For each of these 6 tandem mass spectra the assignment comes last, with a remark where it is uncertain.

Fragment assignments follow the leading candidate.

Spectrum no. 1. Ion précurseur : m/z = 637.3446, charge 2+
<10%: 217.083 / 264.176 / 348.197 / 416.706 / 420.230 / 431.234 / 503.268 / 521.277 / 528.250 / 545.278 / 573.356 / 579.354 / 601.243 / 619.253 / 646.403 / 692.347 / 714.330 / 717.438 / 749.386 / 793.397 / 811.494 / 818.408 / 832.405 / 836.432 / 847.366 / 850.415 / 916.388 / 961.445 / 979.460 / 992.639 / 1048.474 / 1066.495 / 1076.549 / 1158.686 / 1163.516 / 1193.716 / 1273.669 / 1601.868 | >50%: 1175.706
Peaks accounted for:
- y6+, 646.403
- y7+ +A, 717.438
- y9+ +LR(+6), 992.639
- y3-NH3+, 348.197
- b9-H3PO4+, 811.494
Peptide candidates:
1. GGS(ph)LR(+6)APALPSR(+6) [90%]
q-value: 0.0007 | Protein: DENN domain-containing protein 1C (DENND1C, Q8IV53) | Species: Homo sapiens

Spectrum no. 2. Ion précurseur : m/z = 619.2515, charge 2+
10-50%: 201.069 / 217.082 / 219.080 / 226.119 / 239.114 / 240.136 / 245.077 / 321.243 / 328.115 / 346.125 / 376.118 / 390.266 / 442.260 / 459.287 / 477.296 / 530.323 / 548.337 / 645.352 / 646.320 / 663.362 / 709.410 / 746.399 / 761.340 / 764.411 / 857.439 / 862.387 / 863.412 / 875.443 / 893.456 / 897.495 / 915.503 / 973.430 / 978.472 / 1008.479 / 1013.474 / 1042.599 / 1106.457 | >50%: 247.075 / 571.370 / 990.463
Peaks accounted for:
- y3+ +AVK(+4), 321.243
- y7+, 761.340
- y8+ +T, 862.387
- y10+ +DE, 1106.457
- b2+ +MD, 247.075
- b3+ +E, 376.118
- y4-H3PO4+, 390.266
- y5-H3PO4+, 477.296
- y6-H3PO4+, 548.337
- y7-H3PO4+, 663.362
- y8-H3PO4+, 764.411
- y9-H3PO4+, 893.456
- y10-H3PO4+, 1008.479
- a2+, 219.080
- internal-TD, 217.082
- internal-DE, 245.077
- internal-DET-H2O, 328.115
- internal-DET, 346.125
Peptide candidates:
1. MDETDASS(ph)AVK(+4) [85%]
2. MDETDAS(ph)SAVK(+4) [15%]
The peaks do not settle the modification site.
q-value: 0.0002 | Protein: TAR DNA-binding protein 43 (TARDBP, Q13148) | Species: Homo sapiens

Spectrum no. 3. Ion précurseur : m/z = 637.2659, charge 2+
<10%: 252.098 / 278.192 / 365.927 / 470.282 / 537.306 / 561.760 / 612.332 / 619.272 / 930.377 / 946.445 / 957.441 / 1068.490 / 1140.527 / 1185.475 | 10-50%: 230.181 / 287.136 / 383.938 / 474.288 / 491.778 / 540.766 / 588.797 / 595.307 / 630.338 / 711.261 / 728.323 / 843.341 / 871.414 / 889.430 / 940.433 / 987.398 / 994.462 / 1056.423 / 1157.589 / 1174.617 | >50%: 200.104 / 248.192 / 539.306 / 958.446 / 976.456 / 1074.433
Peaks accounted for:
- y2+ +PK(+4), 248.192
- y4+ +PE, 474.288
- y6+ +SS(ph), 728.323
- y7+ +D, 843.341
- y8+ +S, 930.377
- y9+ +G, 987.398
- y10+ +S, 1074.433
- b2+ +AQ, 200.104
- b3+ +S, 287.136
- y2-H2O+, 230.181
- y6-H3PO4+, 630.338
- y9-H3PO4+, 889.430
- y10-H3PO4+, 976.456
- y10-H2O+, 1056.423
- y11-NH3+, 1185.475
Peptide candidates:
1. AQSGSDSS(ph)PEPK(+4) [70%]
2. AQSGSDS(ph)SPEPK(+4) [30%]
The peaks do not settle the modification site.
Protein: Serine/arginine repetitive matrix protein 2 (SRRM2, Q9UQ35) | Species: Homo sapiens

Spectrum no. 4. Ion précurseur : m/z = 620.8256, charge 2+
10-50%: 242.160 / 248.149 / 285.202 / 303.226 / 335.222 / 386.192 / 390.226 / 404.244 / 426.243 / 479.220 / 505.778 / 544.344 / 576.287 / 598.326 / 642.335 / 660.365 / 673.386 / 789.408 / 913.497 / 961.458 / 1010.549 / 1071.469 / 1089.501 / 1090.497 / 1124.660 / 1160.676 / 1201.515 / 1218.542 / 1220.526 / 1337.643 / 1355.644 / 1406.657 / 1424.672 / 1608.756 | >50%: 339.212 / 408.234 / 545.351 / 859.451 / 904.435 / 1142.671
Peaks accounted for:
- y5+, 545.351
- b10+, 961.458
- y10-H3PO4+, 913.497
- y11-H3PO4+, 1010.549
- y11-H2O+, 1090.497
- y11-H3PO4++, 505.778
- b7-H3PO4+, 598.326
Peptide candidates:
1. K(+4)PNAGGS(ph)PAPVR(+6) [90%]
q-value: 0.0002 | Protein: MAP7 domain-containing protein 1 (MAP7D1, Q3KQU3) | Species: Homo sapiens

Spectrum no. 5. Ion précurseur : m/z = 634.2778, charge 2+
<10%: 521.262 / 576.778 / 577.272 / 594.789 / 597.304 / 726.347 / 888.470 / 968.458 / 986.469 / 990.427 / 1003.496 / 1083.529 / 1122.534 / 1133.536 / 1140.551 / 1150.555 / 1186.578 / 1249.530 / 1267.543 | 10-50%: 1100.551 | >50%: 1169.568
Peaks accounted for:
- y7+, 597.304
- y8+ +E, 726.347
- y9+ +R(+6), 888.470
- y10+ +D, 1003.496
- y11+ +P, 1100.551
- y10-NH3+, 986.469
- y11-NH3+, 1083.529
- prec+, 1267.543
Peptide candidates:
1. S(ph)PDR(+6)EASGSGGR(+6) [90%]
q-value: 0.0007 | Protein: NF-kappa-B-activating protein (NKAP, Q8N5F7) | Species: Homo sapiens

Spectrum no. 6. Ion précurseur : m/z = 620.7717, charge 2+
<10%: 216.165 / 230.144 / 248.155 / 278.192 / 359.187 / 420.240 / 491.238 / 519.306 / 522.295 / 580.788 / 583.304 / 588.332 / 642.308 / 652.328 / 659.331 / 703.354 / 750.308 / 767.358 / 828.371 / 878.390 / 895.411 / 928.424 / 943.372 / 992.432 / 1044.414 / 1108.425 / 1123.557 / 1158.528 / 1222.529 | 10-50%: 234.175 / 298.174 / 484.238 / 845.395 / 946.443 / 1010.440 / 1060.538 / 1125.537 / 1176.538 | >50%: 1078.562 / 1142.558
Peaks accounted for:
- y2+ +M(ox)K(+4), 298.174
- y4+ +GE, 484.238
- y5+ +V, 583.304
- y6+ +S(ph), 750.308
- y9+ +DQD, 1108.425
- b2+ +K(+4)D, 248.155
- b4+ +QD, 491.238
- b8+, 943.372
- y2-CH4SO+, 234.175
- y4-CH4SO+, 420.240
- y5-CH4SO+, 519.306
- y6-H3PO4+, 652.328
- y7-H3PO4+, 767.358
- y8-H3PO4+, 895.411
- y9-H3PO4+, 1010.440
- y9-CH4SO+, 1044.414
- b2-H2O+, 230.144
- b3-NH3+, 359.187
- b6-H3PO4+, 659.331
- b8-H3PO4+, 845.395
- b9-H3PO4+, 992.432
Peptide candidates:
1. K(+4)DQDS(ph)VGEM(ox)K(+4) [99%]
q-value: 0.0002 | Protein: Ribosome quality control complex subunit NEMF (NEMF, O60524) | Species: Homo sapiens

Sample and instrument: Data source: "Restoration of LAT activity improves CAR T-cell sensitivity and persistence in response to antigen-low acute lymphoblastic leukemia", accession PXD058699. The sample under study is from Homo sapiens. Proteins were proteolysed with trypsin. MS/MS acquired on Q Exactive HF-X. Fragment m/z values are singly charged equivalents where a charge could be assigned, and as recorded otherwise.